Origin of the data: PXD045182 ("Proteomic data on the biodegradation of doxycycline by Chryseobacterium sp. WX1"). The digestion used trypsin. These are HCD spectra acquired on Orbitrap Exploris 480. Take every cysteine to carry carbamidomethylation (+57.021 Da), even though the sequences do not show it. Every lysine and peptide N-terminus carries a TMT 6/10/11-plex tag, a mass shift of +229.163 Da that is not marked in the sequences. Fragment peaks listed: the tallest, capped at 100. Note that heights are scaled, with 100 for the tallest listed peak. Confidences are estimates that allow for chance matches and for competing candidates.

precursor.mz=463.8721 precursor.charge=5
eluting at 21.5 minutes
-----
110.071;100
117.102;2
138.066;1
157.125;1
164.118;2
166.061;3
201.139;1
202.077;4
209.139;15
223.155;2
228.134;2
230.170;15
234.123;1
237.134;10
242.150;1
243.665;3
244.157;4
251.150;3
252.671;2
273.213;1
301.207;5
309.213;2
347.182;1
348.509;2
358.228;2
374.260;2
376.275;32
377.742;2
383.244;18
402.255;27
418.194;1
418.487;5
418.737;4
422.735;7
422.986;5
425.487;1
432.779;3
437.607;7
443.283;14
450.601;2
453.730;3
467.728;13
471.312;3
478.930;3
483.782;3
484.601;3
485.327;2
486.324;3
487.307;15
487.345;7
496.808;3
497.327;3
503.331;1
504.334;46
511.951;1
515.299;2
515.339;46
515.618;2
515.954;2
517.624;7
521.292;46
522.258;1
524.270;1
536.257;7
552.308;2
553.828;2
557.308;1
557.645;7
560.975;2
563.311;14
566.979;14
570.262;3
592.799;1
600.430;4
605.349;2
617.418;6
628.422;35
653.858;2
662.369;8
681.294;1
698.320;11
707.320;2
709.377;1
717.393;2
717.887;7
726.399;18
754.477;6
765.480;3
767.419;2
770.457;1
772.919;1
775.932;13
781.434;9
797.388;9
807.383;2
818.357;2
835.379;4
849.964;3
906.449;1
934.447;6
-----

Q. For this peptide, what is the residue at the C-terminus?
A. Lysine (K).

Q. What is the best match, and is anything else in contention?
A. ATLIHVQNSRPDHIQK (high, 99%)

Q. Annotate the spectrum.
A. 376.275 (y1 +K) | 504.334 (y2 +Q) | 252.671 (y2^2) | 617.418 (y3 +I) | 309.213 (y3^2) | 754.477 (y4 +H) | 377.742 (y4^2) | 483.782 (y6^2 +PD) | 605.349 (y8^2 +SR) | 662.369 (y9^2 +N) | 726.399 (y10^2 +Q) | 484.601 (y10^3) | 775.932 (y11^2 +V) | 517.624 (y11^3) | 563.311 (y12^3 +H) | 301.207 (b1 +A) | 402.255 (b2 +T) | 515.339 (b3 +L) | 628.422 (b4 +I) | 765.480 (b5 +H) | 383.244 (b5^2) | 432.779 (b6^2 +V) | 496.808 (b7^2 +Q) | 553.828 (b8^2 +N) | 450.601 (b10^3 +SR) | 781.434 (b12^2 +PD) | 521.292 (b12^3) | 849.964 (b13^2 +H) | 566.979 (b13^3) | 486.324 (y2-H2O) | 487.307 (y2-NH3) | 244.157 (y2-NH3^2) | 653.858 (y9-NH3^2) | 717.393 (y10-H2O^2) | 717.887 (y10-NH3^2) | 767.419 (y11-NH3^2) | 497.327 (b3-H2O) | 772.919 (b12-NH3^2) | 273.213 (a1) | 374.260 (a2) | 487.345 (a3) | 600.430 (a4) | 209.139 (internal-HV-CO) | 223.155 (internal-IH-CO) | 228.134 (internal-VQ) | 237.134 (internal-HV) | 242.150 (internal-IQ) | 251.150 (internal-IH) | 110.071 (immonium H) | 230.170 (tag ion)

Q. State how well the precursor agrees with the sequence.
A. Theoretical m/z 463.8728; mass error -1.5 ppm.

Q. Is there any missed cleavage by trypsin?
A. No, none.

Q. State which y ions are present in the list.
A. y1, y2, y3, y4, y6, y8, y9, y10, y11 and y12.

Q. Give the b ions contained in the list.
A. b1, b2, b3, b4, b5, b6, b7, b8, b10, b12 and b13.